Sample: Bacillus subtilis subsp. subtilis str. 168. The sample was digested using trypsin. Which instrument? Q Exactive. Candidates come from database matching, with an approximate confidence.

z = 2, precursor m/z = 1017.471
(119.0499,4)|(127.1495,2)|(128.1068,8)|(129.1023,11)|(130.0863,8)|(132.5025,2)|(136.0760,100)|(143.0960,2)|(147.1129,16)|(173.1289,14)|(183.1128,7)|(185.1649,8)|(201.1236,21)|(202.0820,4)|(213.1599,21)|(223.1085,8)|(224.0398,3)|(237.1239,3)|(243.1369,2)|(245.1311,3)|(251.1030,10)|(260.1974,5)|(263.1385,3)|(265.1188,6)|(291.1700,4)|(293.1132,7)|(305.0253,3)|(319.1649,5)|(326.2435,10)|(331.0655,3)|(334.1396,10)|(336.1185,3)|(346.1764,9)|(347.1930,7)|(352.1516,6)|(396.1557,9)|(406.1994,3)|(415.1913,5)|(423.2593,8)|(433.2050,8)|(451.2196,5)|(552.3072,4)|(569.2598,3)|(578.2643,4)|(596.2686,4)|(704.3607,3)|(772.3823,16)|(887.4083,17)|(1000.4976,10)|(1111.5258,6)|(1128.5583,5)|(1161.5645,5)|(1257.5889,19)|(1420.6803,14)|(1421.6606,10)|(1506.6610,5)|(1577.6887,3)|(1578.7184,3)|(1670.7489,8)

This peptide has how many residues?
The peptide has 16 residues.

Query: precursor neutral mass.
It comes to 2032.927 Da, via (m/z − 1.00728) × 2.

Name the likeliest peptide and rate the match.
VTYSYYEQLDGYEYLK (99%)

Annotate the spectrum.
{"y1-H2O": 129.1023, "y1-NH3": 130.0863, "imm. Y": 136.0760, "y1": 147.1129, "a2": 173.1289, "b2-H2O": 183.1128, "b2": 201.1236, "internal-YS-CO": 223.1085, "internal-TY-CO": 237.1239, "internal-YS": 251.1030, "y2": 260.1974, "internal-TY": 265.1188, "internal-YE": 293.1132, "internal-TYS-H2O": 334.1396, "internal-DGY": 336.1185, "b3-H2O": 346.1764, "internal-TYS": 352.1516, "internal-EYL": 406.1994, "y3": 423.2593, "b4-H2O": 433.2050, "b4": 451.2196, "y4": 552.3072, "internal-YEYL": 569.2598, "b5-H2O": 596.2686, "y6": 772.3823, "y7": 887.4083, "y8": 1000.4976, "y9-NH3": 1111.5258, "y9": 1128.5583, "y10": 1257.5889, "y11": 1420.6803, "y13": 1670.7489}

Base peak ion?
Identity of m/z 136.0760: imm. Y - the immonium ion of tyrosine.